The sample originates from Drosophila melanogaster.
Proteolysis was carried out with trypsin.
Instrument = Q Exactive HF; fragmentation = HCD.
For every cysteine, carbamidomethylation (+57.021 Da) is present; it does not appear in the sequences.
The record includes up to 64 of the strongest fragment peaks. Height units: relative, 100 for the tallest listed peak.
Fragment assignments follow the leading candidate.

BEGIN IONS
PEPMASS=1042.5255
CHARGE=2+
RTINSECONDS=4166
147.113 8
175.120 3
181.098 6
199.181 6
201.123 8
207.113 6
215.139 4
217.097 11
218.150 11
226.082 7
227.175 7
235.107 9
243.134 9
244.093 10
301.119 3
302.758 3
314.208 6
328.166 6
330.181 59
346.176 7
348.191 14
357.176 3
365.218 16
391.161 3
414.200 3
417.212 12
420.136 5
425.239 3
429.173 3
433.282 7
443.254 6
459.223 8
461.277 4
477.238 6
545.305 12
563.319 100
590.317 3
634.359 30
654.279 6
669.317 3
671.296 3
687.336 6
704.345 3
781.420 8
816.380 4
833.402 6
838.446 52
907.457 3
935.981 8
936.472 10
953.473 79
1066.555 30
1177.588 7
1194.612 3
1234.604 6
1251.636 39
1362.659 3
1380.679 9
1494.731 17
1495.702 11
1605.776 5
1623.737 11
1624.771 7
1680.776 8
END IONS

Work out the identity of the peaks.
y1 +K 147.113
y2 +A 218.150
y3 +F 365.218
y5 +PT 563.319
y6 +A 634.359
y7 +F 781.420
y8 +G 838.446
y9 +D 953.473
y9^2 477.238
y10 +I 1066.555
y11 +Q 1194.612
y12 +G 1251.636
y13 +E 1380.679
y14 +N 1494.731
b2 +FS 235.107
b3 +L 348.191
b4 +L 461.277
b5 +E 590.317
b7 +NE 833.402
y2-17 201.123
y5-18 545.305
y11-17 1177.588
y12-17 1234.604
y13-18 1362.659
b2-18 217.097
b3-18 330.181
b6-17 687.336
b7-17 816.380
a2 207.113
a4 433.282
internal LL-28 199.181
internal LE-28 215.139
internal EN-18 226.082
internal LL 227.175
internal LE 243.134
internal EN 244.093
internal SLL 314.208
internal PTF-18 328.166
internal PTF 346.176
internal LEN 357.176
internal DGFA 391.161
internal GQID 414.200
internal FAPT 417.212
internal NEGQ 429.173

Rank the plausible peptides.
FSLLENEGQIDGFAPTFAK, probability 99%

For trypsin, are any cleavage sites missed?
The peptide contains none.

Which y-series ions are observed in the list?
y1, y2, y3, y5, y6, y7, y8, y9, y10, y11, y12, y13 and y14.